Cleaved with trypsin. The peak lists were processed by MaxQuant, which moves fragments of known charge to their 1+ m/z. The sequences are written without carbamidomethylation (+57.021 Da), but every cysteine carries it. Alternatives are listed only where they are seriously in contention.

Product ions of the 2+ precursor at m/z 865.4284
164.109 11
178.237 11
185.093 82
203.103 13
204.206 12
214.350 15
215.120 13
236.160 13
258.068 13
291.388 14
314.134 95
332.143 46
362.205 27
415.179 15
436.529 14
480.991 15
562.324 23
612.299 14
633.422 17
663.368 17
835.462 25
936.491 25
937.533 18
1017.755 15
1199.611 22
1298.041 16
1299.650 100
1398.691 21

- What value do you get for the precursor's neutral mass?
  The m/z less the proton mass (1.00728), all multiplied by 2, is 1728.842 Da.

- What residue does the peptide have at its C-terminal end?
  That is lysine (K).

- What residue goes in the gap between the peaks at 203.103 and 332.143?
  The two peaks differ by 129.040; this matches glutamate (E), residue mass 129.043.

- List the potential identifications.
  TTEVTDFTTATSISQK [firm]

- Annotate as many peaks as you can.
  185.093 -> b2-H2O; 203.103 -> b2; 314.134 -> b3-H2O; 332.143 -> b3; 362.205 -> y3; 562.324 -> y5; 663.368 -> y6; 835.462 -> y8; 936.491 -> y9; 1299.650 -> y12; 1398.691 -> y13

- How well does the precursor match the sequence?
  Calc. m/z 865.4282, error +0.3 ppm.

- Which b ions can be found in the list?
  b2 and b3.